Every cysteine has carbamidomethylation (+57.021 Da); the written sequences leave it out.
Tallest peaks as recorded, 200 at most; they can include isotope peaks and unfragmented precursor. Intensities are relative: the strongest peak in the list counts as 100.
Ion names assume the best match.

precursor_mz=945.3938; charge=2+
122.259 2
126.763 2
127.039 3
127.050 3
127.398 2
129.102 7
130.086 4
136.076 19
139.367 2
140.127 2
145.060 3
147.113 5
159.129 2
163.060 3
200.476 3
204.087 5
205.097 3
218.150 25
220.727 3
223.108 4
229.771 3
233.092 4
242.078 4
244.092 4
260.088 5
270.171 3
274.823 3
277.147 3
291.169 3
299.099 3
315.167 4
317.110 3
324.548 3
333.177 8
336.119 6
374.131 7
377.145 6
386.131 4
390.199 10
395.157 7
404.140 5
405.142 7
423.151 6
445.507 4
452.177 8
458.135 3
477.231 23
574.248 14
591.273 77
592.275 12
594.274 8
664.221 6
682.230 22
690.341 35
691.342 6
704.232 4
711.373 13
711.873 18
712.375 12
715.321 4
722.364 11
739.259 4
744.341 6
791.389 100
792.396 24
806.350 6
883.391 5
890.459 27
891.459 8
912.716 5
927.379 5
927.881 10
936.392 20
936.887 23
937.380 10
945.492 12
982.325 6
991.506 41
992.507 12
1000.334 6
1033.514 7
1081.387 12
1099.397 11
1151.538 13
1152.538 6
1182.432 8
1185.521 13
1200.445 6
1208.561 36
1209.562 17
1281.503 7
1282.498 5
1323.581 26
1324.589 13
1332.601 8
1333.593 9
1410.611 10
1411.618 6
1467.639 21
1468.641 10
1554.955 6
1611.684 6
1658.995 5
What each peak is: [(791.389, "y8"), (591.273, "y6"), (991.506, "y10"), (1208.561, "y12"), (690.341, "y7"), (890.459, "y9"), (1323.581, "y13"), (218.150, "y2"), (792.396, "y8 isotope"), (477.231, "y5"), (936.887, "precursor-H2O++ isotope"), (682.230, "b7"), (1467.639, "y15"), (936.392, "precursor-H2O++"), (136.076, "immonium Y"), (1209.562, "y12 isotope"), (574.248, "y6-NH3"), (1324.589, "y13 isotope"), (1151.538, "y11"), (992.507, "y10 isotope"), (1081.387, "b11-H2O"), (592.275, "y6 isotope"), (1099.397, "b11"), (1410.611, "y14"), (937.380, "precursor-H2O++ 2nd isotope"), (1468.641, "y15 isotope"), (390.199, "y4"), (891.459, "y9 isotope"), (1182.432, "b12-H2O"), (333.177, "y3"), (374.131, "int NSGD"), (405.142, "b4-H2O"), (129.102, "y1-H2O"), (1281.503, "b13-H2O"), (395.157, "a4"), (1000.334, "b10"), (806.350, "y17++"), (423.151, "b4"), (1411.618, "y14 isotope"), (982.325, "b10-H2O"), (664.221, "b7-H2O"), (1611.684, "y17"), (1200.445, "b12"), (1152.538, "y11 isotope"), (336.119, "b3"), (691.342, "y7 isotope"), (1282.498, "b13-H2O isotope"), (147.113, "y1"), (260.088, "int N(+0.98)GS"), (242.078, "int N(+0.98)GS-H2O"), (739.259, "b8"), (315.167, "y3-H2O"), (130.086, "y1-NH3"), (244.092, "int GDA"), (317.110, "int N(+0.98)GSG"), (145.060, "int GS"), (127.050, "int GS-H2O")]
Candidate: YN(+0.98)GSGSDGCTVTVNSGDAK
Match confidence: secure
Chemical formula: C74H116N22O34S
Explained intensity: 77%
Bonds covered: 17 of 18
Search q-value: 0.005
Protein: Uncharacterized protein (CPAR2_202950, G8BFL8)
Residues: 362-380
Stretches of unproven order: Y1-N2

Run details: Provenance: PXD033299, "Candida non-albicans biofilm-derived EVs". Sample: Lodderomyces parapsilosis CDC317. Recorded for this sample: strain: CDC 317 (ATCC MYA-4646); material: biofilm-derived extracellular vesicles; medium: RPMI 1640; time: 48 h biofilm; setting: biofilm in roller bottles, 37 °C. The enzyme used for digestion was trypsin. Data acquired on Q Exactive.